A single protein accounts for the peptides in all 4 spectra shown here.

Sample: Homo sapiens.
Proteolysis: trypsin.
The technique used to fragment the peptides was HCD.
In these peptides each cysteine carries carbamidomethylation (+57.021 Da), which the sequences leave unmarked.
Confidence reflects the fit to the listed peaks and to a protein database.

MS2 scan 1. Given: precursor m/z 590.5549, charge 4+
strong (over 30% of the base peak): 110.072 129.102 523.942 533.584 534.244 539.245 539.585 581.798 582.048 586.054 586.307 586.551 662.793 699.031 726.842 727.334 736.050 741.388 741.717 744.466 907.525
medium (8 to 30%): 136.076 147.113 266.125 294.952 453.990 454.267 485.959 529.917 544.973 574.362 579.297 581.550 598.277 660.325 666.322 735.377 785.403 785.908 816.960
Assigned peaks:
precursor-NH3++++ 586.307
y7+ 744.466
b12++ 662.793
y20+++ M+1 741.717
b13++ 726.842
y1-H2O+ 129.102
y8+ 907.525
precursor-H2O++++ 586.054
immonium H 110.072
y20+++ 741.388
b10++ 534.244
b14+++ 539.245
y14+++ 544.973
immonium Y 136.076
y14++ 816.960
y1+ 147.113
b11++ 598.277
y8++ 454.267
b2+ 266.125
y5+ 574.362
Proposed sequence: HQDTASSPKDQEKYGLLNVTK
Match confidence: near certain

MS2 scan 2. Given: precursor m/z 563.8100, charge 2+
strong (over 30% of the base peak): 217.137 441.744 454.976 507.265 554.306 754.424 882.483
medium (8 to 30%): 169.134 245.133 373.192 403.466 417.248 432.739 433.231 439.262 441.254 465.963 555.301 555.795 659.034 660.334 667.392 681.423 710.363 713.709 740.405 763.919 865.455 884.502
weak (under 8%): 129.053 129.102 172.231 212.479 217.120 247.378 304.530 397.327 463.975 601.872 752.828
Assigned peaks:
y7+ 882.483
y6+ 754.424
a2+ 217.137
y8++ 507.265
y4+ 554.306
y7++ 441.744
y7-NH3++ 433.231
y3+ 417.248
y5+ 667.392
b2+ 245.133
y7-H2O++ 432.739
b3+ 373.192
y7-NH3+ 865.455
b6+ 710.363
Proposed sequence: IMQSLHLQ(deam)R
Match confidence: very likely

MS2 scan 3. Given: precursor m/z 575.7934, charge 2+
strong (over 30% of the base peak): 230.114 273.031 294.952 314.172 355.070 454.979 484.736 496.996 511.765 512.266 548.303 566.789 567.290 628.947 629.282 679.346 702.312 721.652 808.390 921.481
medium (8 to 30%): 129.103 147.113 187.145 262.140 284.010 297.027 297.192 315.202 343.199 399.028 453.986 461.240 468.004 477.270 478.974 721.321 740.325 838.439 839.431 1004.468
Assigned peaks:
y7+ 808.390
precursor-H2O++ M+1 567.290
y6+ 679.346
precursor-H2O++ 566.789
y9++ M+1 512.266
y9++ 511.765
b3+ 230.114
y8+ 921.481
y5+ 548.303
y4+ 477.270
y2+ 262.140
y1-H2O+ 129.103
b4+ 343.199
y8++ 461.240
a4+ 315.202
y1+ 147.113
b10+ 1004.468
Proposed sequence: GATIEMASKDK
Match confidence: near certain

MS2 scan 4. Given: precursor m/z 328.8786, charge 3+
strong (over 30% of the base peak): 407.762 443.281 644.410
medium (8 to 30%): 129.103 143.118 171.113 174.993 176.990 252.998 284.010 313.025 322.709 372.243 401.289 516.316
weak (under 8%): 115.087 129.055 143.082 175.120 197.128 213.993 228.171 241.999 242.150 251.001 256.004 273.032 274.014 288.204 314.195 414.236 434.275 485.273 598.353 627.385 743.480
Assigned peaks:
y8++ 443.281
y7++ 407.762
y5+ 644.410
y4+ 516.316
a2+ 143.118
y5++ 322.709
y6++ 372.243
b2+ 171.113
y3+ 401.289
y6+ 743.480
y1+ 175.120
y5-NH3++ 314.195
internal AA 143.082
y2+ 288.204
b3+ 242.150
internal AA-CO 115.087
internal VK 228.171
y8-H2O++ 434.275
internal AVKD 414.236
y5-NH3+ 627.385
Proposed sequence: VAAVKDLIR
Match confidence: near certain

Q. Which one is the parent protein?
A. Rho GTPase-activating protein 12 (ARHGAP12, Q8IWW6).

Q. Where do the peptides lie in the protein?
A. IMQSLHLQR (94-102), HQDTASSPKDQEKYGLLNVTK (454-474), GATIEMASKDK (526-536), VAAVKDLIR (762-770).

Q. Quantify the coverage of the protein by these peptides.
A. Coverage 6% (50/846 residues).